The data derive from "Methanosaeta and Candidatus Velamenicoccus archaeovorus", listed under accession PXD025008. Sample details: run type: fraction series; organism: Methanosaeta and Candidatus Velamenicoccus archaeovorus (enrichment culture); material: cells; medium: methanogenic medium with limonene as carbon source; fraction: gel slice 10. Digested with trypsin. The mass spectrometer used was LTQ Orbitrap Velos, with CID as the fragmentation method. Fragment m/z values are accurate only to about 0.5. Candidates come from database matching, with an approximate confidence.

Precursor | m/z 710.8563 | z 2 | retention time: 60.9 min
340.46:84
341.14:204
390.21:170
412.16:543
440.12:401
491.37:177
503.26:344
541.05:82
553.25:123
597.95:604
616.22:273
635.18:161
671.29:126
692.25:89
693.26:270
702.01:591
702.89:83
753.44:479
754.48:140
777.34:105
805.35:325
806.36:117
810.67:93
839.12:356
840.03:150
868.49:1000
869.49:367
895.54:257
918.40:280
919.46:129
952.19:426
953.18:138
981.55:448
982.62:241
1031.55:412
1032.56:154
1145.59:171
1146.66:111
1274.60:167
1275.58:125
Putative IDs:
- [-17.0265]-QDGGVIDHILNEK - confident
Chemical formula: C61H97N17O22
Monoisotopic mass: 1419.6994 Da
Share of listed intensity explained: 76%
Bond coverage: 10 of 12
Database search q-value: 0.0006
Order taken from the database: Q1-D2
Peak annotations:
b4 341.14
y3 390.21
a5 412.16
b5 440.12
y8^2+ 491.37
y4 503.26
y9^2+ 541.05
b6 553.25
y11^2+ 597.95
precursor-18^2+ 702.01
y6 753.44
y6 isotope 754.48
a8 777.34
b8 805.35
b8 isotope 806.36
y7 868.49
y7 isotope 869.49
b9 918.40
b9 isotope 919.46
y8 981.55
y8 isotope 982.62
b10 1031.55
b10 isotope 1032.56
b11 1145.59
b11 isotope 1146.66
b12 1274.60
b12 isotope 1275.58